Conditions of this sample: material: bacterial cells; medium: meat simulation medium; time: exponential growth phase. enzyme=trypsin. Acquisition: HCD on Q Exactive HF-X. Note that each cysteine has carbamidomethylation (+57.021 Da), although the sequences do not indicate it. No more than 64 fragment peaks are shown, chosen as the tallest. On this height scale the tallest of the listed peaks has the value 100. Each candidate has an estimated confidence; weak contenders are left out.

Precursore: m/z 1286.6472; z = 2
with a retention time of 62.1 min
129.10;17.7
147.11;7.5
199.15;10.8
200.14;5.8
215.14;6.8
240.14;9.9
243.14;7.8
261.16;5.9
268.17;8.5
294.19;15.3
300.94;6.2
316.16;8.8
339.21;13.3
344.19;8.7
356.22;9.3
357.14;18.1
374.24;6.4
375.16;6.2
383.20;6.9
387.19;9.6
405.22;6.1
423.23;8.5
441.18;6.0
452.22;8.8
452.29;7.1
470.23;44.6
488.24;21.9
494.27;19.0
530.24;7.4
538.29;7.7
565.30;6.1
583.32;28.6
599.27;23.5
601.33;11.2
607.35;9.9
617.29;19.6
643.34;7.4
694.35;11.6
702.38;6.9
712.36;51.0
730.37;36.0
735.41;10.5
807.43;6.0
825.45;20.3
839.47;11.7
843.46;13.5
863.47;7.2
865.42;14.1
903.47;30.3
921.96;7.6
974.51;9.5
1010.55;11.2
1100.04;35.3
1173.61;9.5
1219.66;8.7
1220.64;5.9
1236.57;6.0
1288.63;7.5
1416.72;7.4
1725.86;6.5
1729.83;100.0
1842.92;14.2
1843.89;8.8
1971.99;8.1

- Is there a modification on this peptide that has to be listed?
  No modifications to list.

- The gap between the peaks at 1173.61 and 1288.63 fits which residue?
  Gap: 115.02 | Match: aspartate (D) | Residue mass: 115.03

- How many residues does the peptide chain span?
  It contains 22 residues.

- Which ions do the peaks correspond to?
  * 147.11 = y1
* 294.19 = y2
* 423.23 = y3
* 494.27 = y4
* 607.35 = y5
* 735.41 = y6
* 863.47 = y7
* 1010.55 = y8
* 1173.61 = y9
* 1288.63 = y10
* 1729.83 = y14
* 865.42 = y14^2+
* 1842.92 = y15
* 921.96 = y15^2+
* 316.16 = b3
* 387.19 = b4
* 488.24 = b5
* 601.33 = b6
* 730.37 = b7
* 843.46 = b8
* 129.10 = y1-18
* 405.22 = y3-18
* 470.23 = b5-18
* 583.32 = b6-18
* 712.36 = b7-18
* 825.45 = b8-18
* 215.14 = int TI
* 243.14 = int IE
* 344.19 = int TIE
* 356.22 = int IEL
* 375.16 = int SDAT

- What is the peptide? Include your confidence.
  LSDATIELPTDQDYFQQLAEFK
Assignment confidence: 99%
Competing matches: none

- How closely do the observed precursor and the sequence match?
  Expected m/z 1286.6263; deviation +16.2 ppm.

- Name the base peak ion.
  m/z 1729.83 is labelled y14, which refers to the last 14 residues (PTDQDYFQQLAEFK), charge 1+.